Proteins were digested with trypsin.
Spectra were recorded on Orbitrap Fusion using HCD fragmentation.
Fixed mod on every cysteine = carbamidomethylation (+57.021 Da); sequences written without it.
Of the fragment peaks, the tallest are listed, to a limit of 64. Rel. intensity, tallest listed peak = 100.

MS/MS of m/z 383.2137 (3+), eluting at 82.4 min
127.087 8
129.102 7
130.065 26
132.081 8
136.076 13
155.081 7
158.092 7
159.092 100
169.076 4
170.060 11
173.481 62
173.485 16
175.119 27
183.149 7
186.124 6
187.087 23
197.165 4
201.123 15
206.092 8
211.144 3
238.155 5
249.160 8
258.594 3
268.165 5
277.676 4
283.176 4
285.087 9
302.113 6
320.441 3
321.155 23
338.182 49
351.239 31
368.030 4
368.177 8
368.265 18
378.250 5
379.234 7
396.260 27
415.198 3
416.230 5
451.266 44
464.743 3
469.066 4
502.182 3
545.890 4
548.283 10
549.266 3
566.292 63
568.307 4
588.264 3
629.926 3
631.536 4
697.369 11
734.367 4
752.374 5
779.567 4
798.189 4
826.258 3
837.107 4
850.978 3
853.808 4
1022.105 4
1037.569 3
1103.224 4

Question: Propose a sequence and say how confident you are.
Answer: KGPLWDLYR - near certain, 99%

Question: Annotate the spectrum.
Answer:
mz,ion
175.119,y1+
338.182,y2+
451.266,y3+
566.292,y4+
752.374,y5+
186.124,b2+
283.176,b3+
396.260,b4+
697.369,b6+
158.092,y1-NH3+
321.155,y2-NH3+
548.283,y4-H2O+
549.266,y4-NH3+
734.367,y5-H2O+
368.177,y5-NH3++
378.250,b4-H2O+
379.234,b4-NH3+
368.265,a4+
127.087,internal GP-CO
155.081,internal GP
183.149,internal PL-CO
211.144,internal PL
268.165,internal GPL
302.113,internal WD
415.198,internal LWD
136.076,immonium Y
159.092,immonium W

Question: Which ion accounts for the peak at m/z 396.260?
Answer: What appears at m/z 396.260 is b4+, namely the first 4 residues (KGPL), charge 1+.

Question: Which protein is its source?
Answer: Sucrose phosphatase-like domain-containing protein (CHLRE_09g396500v5, A0A2K3DD66), residues 135 to 143.